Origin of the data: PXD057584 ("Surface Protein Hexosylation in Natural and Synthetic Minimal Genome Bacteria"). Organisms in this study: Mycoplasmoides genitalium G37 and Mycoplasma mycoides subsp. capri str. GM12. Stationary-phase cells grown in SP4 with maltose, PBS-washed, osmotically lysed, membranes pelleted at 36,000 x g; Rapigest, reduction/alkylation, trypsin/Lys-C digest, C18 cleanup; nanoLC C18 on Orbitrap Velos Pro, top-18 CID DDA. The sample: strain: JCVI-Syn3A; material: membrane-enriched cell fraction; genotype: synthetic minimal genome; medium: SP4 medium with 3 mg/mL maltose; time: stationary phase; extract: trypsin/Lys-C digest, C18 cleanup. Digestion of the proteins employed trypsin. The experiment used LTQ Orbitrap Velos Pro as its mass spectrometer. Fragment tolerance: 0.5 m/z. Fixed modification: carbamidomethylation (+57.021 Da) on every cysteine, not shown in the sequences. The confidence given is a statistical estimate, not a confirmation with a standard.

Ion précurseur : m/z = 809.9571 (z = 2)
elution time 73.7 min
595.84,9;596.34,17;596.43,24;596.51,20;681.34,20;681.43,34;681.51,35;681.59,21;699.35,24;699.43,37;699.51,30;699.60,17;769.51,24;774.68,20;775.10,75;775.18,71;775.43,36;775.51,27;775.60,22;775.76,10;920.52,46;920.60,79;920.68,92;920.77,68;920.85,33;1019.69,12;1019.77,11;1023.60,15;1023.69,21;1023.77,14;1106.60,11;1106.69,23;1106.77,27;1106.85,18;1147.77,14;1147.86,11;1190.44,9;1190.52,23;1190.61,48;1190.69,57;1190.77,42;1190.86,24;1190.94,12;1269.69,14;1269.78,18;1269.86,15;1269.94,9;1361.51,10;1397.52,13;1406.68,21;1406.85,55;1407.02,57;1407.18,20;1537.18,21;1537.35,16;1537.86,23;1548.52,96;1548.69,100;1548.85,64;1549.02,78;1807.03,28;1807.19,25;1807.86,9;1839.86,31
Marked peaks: 596.43 y6, 920.68 y9 +PNI, 1019.69 y10 +V, 1106.77 y11 +S, 1269.78 y12 +Y, 1407.02 y13 +H, 699.43 b6, 1023.69 b9 +PNI, 681.51 b6-H2O
Suggested sequence: VIHYSVPNIPGAVPR
Match confidence: good
Formula: C75H119N21O19 | Intensity explained: 16% | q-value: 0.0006 | Protein match: Alanine dehydrogenase (ald, A0AAE2JTL9) | Location: 293-307 | Cleavage: one end was not made by the enzyme